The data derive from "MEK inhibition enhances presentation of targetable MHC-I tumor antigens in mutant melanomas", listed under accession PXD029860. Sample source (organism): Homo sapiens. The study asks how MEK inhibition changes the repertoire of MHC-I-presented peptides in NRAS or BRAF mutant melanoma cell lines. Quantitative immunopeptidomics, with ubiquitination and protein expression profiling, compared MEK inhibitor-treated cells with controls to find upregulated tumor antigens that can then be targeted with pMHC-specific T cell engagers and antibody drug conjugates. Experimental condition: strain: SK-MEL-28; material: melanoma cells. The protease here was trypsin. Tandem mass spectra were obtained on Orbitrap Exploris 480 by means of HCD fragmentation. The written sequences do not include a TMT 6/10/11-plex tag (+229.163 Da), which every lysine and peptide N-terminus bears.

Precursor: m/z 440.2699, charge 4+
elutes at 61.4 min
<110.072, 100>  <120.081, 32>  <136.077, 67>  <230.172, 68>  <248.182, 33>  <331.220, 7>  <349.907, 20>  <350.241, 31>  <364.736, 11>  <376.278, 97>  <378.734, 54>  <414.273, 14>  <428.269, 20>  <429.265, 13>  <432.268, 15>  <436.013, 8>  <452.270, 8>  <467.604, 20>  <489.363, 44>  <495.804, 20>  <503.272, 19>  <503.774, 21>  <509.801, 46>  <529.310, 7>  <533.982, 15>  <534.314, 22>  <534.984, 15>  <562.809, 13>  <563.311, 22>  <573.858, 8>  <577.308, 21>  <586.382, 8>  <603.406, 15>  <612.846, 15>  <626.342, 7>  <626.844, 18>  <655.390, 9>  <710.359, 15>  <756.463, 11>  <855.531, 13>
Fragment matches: 110.072 = H immonium, 136.077 = Y immonium, 230.172 = whole tag, 376.278 = y(1), 378.734 = b(5)++, 428.269 = b(6)++, 436.013 = prec-NH3++++, 452.270 = y(5)++, 489.363 = y(2), 509.801 = b(7)++, 586.382 = y(3)-NH3, 603.406 = y(3), 626.342 = b(9)-H2O++, 626.844 = b(9)-NH3++, 756.463 = b(5), 855.531 = b(6)
ID: RIGAEVYHNLK - near certain, 99%
Elemental formula: C74[13C]8H134N20[15N]2O20 | Calculated mass: 1757.0354 Da | Explained intensity: 58% | Bond coverage: 6 of 10 | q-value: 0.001 | From protein: Alpha-enolase (ENO1, P06733) | Residues: 183-193 | Taxon: Homo sapiens | Neutral mass: 1757.050 Da | Termini: one end was not made by the enzyme